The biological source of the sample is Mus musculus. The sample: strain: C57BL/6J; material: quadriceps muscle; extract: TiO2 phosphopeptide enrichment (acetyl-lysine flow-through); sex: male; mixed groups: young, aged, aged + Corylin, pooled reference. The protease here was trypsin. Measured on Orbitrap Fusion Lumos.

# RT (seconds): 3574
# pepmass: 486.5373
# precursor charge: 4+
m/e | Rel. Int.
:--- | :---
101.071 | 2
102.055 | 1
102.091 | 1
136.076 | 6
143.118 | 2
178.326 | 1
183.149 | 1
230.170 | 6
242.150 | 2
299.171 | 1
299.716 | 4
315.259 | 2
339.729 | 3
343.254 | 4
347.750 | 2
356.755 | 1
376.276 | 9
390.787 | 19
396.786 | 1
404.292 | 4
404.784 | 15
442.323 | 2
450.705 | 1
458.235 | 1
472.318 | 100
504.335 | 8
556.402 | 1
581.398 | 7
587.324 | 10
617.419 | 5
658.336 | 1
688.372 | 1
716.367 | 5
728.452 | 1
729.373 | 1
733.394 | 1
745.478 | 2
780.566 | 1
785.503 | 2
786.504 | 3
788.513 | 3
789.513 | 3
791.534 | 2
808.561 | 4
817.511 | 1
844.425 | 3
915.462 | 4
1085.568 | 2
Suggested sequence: [TMT6plex]-IEDEQAIGIQLQK[TMT6plex] (99%)
PTMs: a TMT 6/10/11-plex tag on the N-terminus and a TMT 6/10/11-plex tag on K13
Monoisotopic mass: 1942.1141 Da
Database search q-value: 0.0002
Precursor neutral mass: 1942.120 Da
Order taken from the database: E2-D3, I7-G8
Assignments: 376.28 is y1, 504.34 is y2, 617.42 is y3, 745.48 is y4, 343.25 is b1, 587.32 is b3, 716.37 is b4, 844.43 is b5, 915.46 is b6, 1085.57 is b8, 728.45 is y4-NH3, 315.26 is a1, 688.37 is a4, 242.15 is internal AIG, 299.17 is internal GIQ, 101.07 is imm(Q), 102.06 is imm(E), 230.17 is cleaved tag